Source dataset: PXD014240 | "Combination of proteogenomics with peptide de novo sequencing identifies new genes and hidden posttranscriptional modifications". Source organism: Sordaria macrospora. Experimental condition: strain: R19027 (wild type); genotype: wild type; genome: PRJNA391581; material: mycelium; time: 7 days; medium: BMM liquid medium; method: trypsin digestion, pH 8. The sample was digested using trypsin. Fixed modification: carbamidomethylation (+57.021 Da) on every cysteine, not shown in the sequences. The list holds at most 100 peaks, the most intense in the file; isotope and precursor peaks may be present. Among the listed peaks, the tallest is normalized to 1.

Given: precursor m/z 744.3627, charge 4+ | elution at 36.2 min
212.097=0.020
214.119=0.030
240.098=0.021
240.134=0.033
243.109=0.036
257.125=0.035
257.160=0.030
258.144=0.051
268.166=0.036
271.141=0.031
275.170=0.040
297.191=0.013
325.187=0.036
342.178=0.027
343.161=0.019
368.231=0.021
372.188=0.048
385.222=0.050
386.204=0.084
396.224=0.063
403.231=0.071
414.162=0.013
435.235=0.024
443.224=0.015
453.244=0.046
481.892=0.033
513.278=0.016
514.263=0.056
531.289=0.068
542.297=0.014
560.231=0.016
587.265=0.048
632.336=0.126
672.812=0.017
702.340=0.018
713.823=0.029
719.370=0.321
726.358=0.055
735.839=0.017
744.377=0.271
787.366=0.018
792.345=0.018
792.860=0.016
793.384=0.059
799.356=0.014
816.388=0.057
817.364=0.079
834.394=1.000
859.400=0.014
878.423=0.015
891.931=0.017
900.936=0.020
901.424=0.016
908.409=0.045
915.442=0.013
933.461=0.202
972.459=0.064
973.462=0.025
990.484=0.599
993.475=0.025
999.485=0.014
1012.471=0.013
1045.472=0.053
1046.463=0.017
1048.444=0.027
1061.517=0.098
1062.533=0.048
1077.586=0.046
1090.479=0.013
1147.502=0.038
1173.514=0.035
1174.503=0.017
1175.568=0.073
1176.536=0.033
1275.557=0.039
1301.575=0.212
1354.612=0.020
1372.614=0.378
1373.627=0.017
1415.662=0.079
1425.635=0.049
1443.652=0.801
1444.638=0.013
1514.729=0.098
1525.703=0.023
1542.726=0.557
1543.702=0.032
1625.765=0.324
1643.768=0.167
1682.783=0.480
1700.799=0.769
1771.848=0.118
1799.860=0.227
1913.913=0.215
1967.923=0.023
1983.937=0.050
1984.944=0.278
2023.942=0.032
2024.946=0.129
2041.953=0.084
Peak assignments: 275.17: y(2)+, 403.23: y(3)+, 531.29: y(4)+, 632.34: y(5)+, 719.37: y(6)+, 834.39: y(7)+, 933.46: y(8)+, 990.48: y(9)+, 1061.52: y(10)+, 1175.57: y(11)+, 268.17: b(3)+, 325.19: b(4)+, 396.22: b(5)+, 453.24: b(6)+, 793.38: b(10)+, 908.41: b(11)+, 1045.47: b(12)+, 1173.51: b(13)+, 587.27: b(13)++, 1301.58: b(14)+, 1372.61: b(15)+, 1443.65: b(16)+, 1542.73: b(17)+, 1643.77: b(18)+, 1700.80: b(19)+, 1799.86: b(20)+, 1913.91: b(21)+, 1984.94: b(22)+, 2041.95: b(23)+, 257.16: y(2)-H2O+, 258.14: y(2)-NH3+, 385.22: y(3)-H2O+, 386.20: y(3)-NH3+, 513.28: y(4)-H2O+, 514.26: y(4)-NH3+, 702.34: y(6)-NH3+, 816.39: y(7)-H2O+, 817.36: y(7)-NH3+, 915.44: y(8)-H2O+, 972.46: y(9)-H2O+, 1415.66: y(14)-NH3+, 1514.73: y(15)-NH3+, 435.24: b(6)-H2O+, 1354.61: b(15)-H2O+, 1425.64: b(16)-H2O+, 713.82: b(16)-NH3++, 1525.70: b(17)-NH3+, 1625.77: b(18)-H2O+, 1682.78: b(19)-H2O+, 891.93: b(20)-NH3++, 1967.92: b(22)-NH3+, 2023.94: b(23)-H2O+, 2024.95: b(23)-NH3+, 1012.47: b(23)-H2O++, 297.19: a(4)+, 368.23: a(5)+, 214.12: int VN, 243.11: int NAG, 257.13: int QQ, 271.14: int QAA, 342.18: int GVNA, 343.16: int AGVD, 372.19: int TGVN, 973.46: y(9)-H2O+ 13C, 1373.63: b(15)+ 13C
Peptide matches:
1) PGLGAGPAGDDHQQAAVTGVNAGVDSTQQQK: 99%
Mods: none; Formula: C122H196N40O47; Share of listed intensity explained: 88%; Bond coverage: 24 of 30; Protein's organism: Sordaria macrospora; Observed mass: 2973.422 Da; Stretches of unproven order: P1-L3, P7-D10, Q30-K31